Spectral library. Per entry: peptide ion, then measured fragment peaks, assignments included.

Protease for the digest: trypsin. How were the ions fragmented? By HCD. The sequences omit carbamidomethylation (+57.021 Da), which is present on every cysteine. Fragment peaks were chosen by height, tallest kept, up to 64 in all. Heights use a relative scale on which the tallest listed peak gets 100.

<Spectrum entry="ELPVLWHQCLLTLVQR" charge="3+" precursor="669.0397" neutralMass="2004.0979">
<mz_values>1267.6903 1130.6310 1002.5741 881.9932 846.6922 842.5432 761.4363 729.4604 634.8521 634.3514 633.3563 616.3768 515.3304 454.3282 402.2457 385.2195 341.2434 324.1457 310.2120 303.6566 303.1778 269.8896 243.1339 215.1394 201.1232 197.1285 175.1189 173.1286 169.1335 159.0918 147.1129 136.0760 133.0863 130.0862 129.1023 129.0661 120.0811 119.5760 110.0716</mz_values>
<intensity_values>23 34 30 11 8 10 13 35 13 12 7 47 20 9 24 7 7 28 31 23 7 8 7 100 7 60 25 9 61 12 8 8 12 7 11 10 62 6 34</intensity_values>
<annotation>"y10" "y9" "y8" "y14(2+)" "" "y7" "" "y6" "y10(2+) 13C" "y10(2+)" "" "y5" "y4" "" "y3" "y3-NH3" "" "internal-WH" "internal-LPV" "" "y2" "" "b2" "a2" "" "internal-PV" "y1" "" "internal-PV-CO" "immonium W" "" "" "" "" "" "" "" "" "immonium H"</annotation>
</Spectrum>
Reliability: 99%

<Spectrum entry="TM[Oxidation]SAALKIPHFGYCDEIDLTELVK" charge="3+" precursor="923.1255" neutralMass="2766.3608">
<mz_values>1935.9208 1702.8087 1554.7385 1334.6527 1268.6709 1175.6069 1174.6251 1059.5919 1041.5371 984.5176 968.4574 919.9280 869.4896 832.4570 756.4866 722.4188 702.4412 651.3833 584.3757 538.2973 478.1971 466.2643 407.1597 389.1494 369.1414 359.2640 336.1217 303.6836 272.1227 270.0717 258.1085 249.0907 246.1814 235.1189 230.1136 215.1392 214.0533 212.1024 201.1228 197.1288 185.0919 183.1489 175.1189 173.0923 157.0976 151.0631 150.0551 147.1130 136.0755 130.0864 129.1025 120.0811 110.0717</mz_values>
<intensity_values>23 22 56 24 19 18 28 16 86 16 51 22 28 16 61 17 28 22 22 24 17 15 18 30 15 16 55 50 17 70 21 90 80 47 27 30 78 15 18 47 30 16 24 17 40 20 16 81 19 29 100 58 26</intensity_values>
<annotation>"y16" "" "y13" "y11" "" "" "y10" "y9" "" "" "y16(2+)" "y15(2+)" "" "b8" "" "" "y6" "" "" "" "b5" "" "b4" "b4-H2O" "" "y3" "b3" "" "b3-CH4SO" "" "" "b2" "y2" "internal-PH" "internal-SAA" "internal-LT" "" "internal-SAA-H2O" "" "internal-LT-H2O" "b2-CH4SO" "" "" "" "" "" "" "y1" "immonium Y" "y1-NH3" "y1-H2O" "immonium F" "immonium H"</annotation>
</Spectrum>
Reliability: 99%

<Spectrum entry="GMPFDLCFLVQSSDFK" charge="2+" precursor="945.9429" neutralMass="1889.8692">
<mz_values>1606.7693 1459.6849 1458.6913 1343.6671 1230.5822 1078.5503 1070.5513 954.4674 931.4742 923.4818 893.4219 810.3978 776.3701 711.3318 694.3052 693.3196 647.3517 644.3196 633.2733 605.2756 585.2993 583.2727 545.2523 496.2422 473.2398 445.2444 444.1610 430.1463 421.1903 409.2079 360.1554 327.2030 311.1713 301.1297 294.1813 288.1718 245.1284 233.1653 229.1183 228.1346 217.1337 214.1186 213.5088 213.1602 211.1442 201.1235 197.1290 187.1440 186.1239 183.1495 175.1194 169.1335 169.0974 161.0745 159.0919 147.1129 136.0759 130.0866 130.0654 129.1026 120.0810 113.0713 110.0716 101.0714</mz_values>
<intensity_values>5 17 15 16 39 6 29 15 4 23 11 37 5 22 16 9 6 5 5 4 4 27 4 11 20 16 5 5 14 5 100 5 4 4 26 5 21 5 5 5 42 17 84 5 5 11 6 5 12 5 22 4 5 9 15 15 28 5 5 25 44 17 10 5</intensity_values>
<annotation>"" "y12 13C" "y12" "y11" "y10" "" "y9" "" "" "y8" "" "y7" "" "y6" "y6-NH3" "y6-H2O" "" "" "internal-PFDLC" "" "" "y5" "" "y4" "internal-PFDL" "" "" "" "internal-LCF" "y3" "internal-PFD" "" "" "" "y2" "" "" "" "" "" "" "" "" "" "" "" "" "" "" "" "" "" "" "a2" "" "y1" "" "y1-NH3" "" "y1-H2O" "immonium F" "" "" "immonium Q"</annotation>
</Spectrum>
Reliability: 99%

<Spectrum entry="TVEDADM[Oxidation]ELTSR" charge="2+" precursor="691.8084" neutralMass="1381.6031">
<mz_values>1182.4935 1164.4836 1118.4969 1118.3715 1100.4829 1091.5410 1053.4536 992.4885 989.4550 938.4283 874.4253 867.3907 803.3883 759.3837 752.3623 688.3639 675.3487 674.3621 673.3763 663.3458 661.2919 628.3616 627.4036 605.3247 587.3159 579.2870 560.1659 498.2659 489.1978 481.2397 476.2846 466.2289 413.1299 363.1993 343.8844 330.1641 303.6562 298.1038 292.1662 277.0856 270.0926 262.1511 249.0982 245.0770 230.1134 229.1184 227.1020 217.0813 201.1236 175.1194 173.1287 129.1025 128.1074 112.0870 110.0716 102.0553 101.0713</mz_values>
<intensity_values>20 5 32 1 7 1 11 2 10 9 11 7 10 1 6 8 1 3 5 1 1 1 3 9 1 1 1 2 1 4 8 1 2 13 1 1 5 1 1 1 1 8 1 4 4 1 1 1 26 14 100 8 3 1 1 1 4</intensity_values>
<annotation>"y10" "y10-H2O" "y10-CH4SO" "" "" "" "y9" "" "y9-CH4SO" "y8" "y8-CH4SO" "y7" "y7-CH4SO" "" "y6" "y6-CH4SO" "" "" "" "" "" "" "" "y5" "y5-H2O" "" "" "" "" "" "y4" "" "" "y3" "" "b3" "" "" "" "internal-M[Oxidation]E" "" "y2" "" "internal-ED" "" "internal-VE" "" "internal-ED-CO" "b2" "y1" "a2" "" "" "immonium R-NH3" "" "immonium E" ""</annotation>
</Spectrum>
Reliability: 99%

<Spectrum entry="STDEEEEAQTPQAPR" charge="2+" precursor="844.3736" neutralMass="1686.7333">
<mz_values>1255.5902 1126.5463 997.5029 868.4639 826.3892 797.4247 756.2099 669.3653 568.3204 433.1574 415.1465 409.1125 343.2086 304.1144 272.1715 259.0924 245.0765 242.0471 189.0871 171.0766</mz_values>
<intensity_values>13 35 29 68 11 38 25 37 100 8 9 11 11 9 29 11 15 9 10 12</intensity_values>
<annotation>"y11" "y10" "y9" "y8" "" "y7" "" "y6" "y5" "b4" "b4-H2O" "" "y3" "b3" "y2" "internal-EE" "internal-DE" "" "b2" "b2-H2O"</annotation>
</Spectrum>
Reliability: 99%